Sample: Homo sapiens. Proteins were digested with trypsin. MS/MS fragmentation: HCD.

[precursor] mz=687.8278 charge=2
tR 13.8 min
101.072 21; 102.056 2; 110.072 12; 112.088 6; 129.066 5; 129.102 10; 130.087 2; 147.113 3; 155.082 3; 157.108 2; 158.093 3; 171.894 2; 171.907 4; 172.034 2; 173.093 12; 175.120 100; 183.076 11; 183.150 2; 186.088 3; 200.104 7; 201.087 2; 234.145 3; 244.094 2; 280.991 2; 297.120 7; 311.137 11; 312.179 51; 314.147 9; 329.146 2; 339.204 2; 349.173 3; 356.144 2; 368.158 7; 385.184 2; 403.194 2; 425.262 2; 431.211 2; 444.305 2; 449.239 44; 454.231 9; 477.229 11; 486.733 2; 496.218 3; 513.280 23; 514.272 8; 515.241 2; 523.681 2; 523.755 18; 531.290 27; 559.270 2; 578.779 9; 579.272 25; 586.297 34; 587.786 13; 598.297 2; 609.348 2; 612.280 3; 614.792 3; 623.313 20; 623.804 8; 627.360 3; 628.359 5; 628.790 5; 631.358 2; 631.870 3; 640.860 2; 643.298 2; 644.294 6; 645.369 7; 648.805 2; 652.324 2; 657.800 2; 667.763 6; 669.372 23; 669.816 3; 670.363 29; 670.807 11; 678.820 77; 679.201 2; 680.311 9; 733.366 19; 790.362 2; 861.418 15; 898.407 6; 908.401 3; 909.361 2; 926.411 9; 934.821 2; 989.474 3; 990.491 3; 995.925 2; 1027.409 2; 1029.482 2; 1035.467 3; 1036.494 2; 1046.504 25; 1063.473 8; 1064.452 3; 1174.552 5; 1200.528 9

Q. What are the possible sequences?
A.
#1 EAQGQQFHHHR | 99%

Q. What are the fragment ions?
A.
- 175.12: y1
- 312.18: y2
- 449.24: y3
- 586.30: y4
- 733.37: y5
- 861.42: y6
- 431.21: y6^2
- 989.47: y7
- 1046.50: y8
- 523.76: y8^2
- 1174.55: y9
- 587.79: y9^2
- 623.31: y10^2
- 201.09: b2
- 329.15: b3
- 926.41: b8
- 1063.47: b9
- 1200.53: b10
- 157.11: y1-H2O
- 158.09: y1-NH3
- 486.73: y7-NH3^2
- 1029.48: y8-NH3
- 515.24: y8-NH3^2
- 579.27: y9-NH3^2
- 614.79: y10-NH3^2
- 183.08: b2-H2O
- 311.14: b3-H2O
- 368.16: b4-H2O
- 496.22: b5-H2O
- 908.40: b8-H2O
- 102.06: a1
- 173.09: a2
- 678.82: precursor-H2O^2
- 186.09: QG internal
- 200.10: AQ internal
- 314.15: QGQ internal
- 385.18: AQGQ internal
- 101.07: imm Q
- 110.07: imm H
- 112.09: imm R-NH3

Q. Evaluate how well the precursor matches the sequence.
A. The calculated m/z comes out at 687.8241, for an error of +5.3 ppm.

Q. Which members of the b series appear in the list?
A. b2, b3, b8, b9 and b10.

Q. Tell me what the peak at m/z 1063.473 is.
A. It is b9 at m/z 1063.473: the first 9 residues (EAQGQQFHH), charge 1+.